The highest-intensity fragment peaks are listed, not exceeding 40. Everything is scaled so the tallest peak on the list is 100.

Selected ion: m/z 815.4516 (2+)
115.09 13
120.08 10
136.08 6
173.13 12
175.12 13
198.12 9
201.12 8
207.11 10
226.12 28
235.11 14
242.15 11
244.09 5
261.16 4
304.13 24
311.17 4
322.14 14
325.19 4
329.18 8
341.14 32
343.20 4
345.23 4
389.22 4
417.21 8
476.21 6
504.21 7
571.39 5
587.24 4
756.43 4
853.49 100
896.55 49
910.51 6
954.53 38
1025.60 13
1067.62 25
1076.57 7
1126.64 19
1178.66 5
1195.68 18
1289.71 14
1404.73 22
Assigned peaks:
175.12  y1
756.43  y8
853.49  y9
954.53  y10
1067.62  y11
1195.68  y12
235.11  b2
322.14  b3
1178.66  y12-NH3
304.13  b3-H2O
417.21  b4-H2O
207.11  a2
173.13  internal-SI-CO
201.12  internal-SI
242.15  internal-IQ
311.17  internal-SIQ-H2O
325.19  internal-GGPL
329.18  internal-SIQ
343.20  internal-QLT
120.08  F immonium
Shortlist:
#1 SFSIQLTPGGGPLSLR - 99%
Elemental formula: C73H120N20O22; Precursor mass error: +0.0 ppm; Explained intensity: 57%; Backbone bonds with an ion: 8 of 15; Protein: Hyaluronidase-1 (HYAL1, Q12794); Taxon: Homo sapiens; Residues whose order the peaks leave open: S1-F2, G9-L15

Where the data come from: Taxon: Homo sapiens. Experimental condition: material: urine; clinical group: healthy; extract: protein fraction (ultrafiltration retentate, digested); fraction: fraction 3-5; method: LC-MS/MS, Q Exactive. Dissociation method: HCD.